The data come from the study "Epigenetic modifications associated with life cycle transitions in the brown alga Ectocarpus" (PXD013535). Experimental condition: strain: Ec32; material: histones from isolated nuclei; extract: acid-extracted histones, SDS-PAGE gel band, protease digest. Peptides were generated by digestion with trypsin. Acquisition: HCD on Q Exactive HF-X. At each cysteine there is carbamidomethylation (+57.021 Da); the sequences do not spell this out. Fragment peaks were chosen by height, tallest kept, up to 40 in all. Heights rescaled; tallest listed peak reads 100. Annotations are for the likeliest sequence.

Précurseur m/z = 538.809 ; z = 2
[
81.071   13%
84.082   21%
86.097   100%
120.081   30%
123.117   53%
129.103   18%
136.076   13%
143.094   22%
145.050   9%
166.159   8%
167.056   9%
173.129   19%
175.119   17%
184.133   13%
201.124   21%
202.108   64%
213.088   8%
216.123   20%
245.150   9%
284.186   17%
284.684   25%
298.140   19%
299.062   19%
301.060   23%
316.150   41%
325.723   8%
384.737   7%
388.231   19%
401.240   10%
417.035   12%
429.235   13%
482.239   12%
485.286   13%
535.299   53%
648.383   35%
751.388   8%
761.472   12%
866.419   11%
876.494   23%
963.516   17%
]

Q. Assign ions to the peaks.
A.
* 175.119 = y1
* 388.231 = y4
* 535.299 = y5
* 648.383 = y6
* 761.472 = y7
* 876.494 = y8
* 201.124 = b2
* 316.150 = b3
* 429.235 = b4
* 298.140 = b3-H2O
* 173.129 = a2
* 401.240 = a4
* 86.097 = Imm-L/I
* 120.081 = Imm-F

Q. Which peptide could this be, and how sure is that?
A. LSDLLFAAAR (99%)

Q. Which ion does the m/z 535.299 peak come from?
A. The signal at m/z 535.299 is annotated y5: the last 5 residues (FAAAR), charge 1+.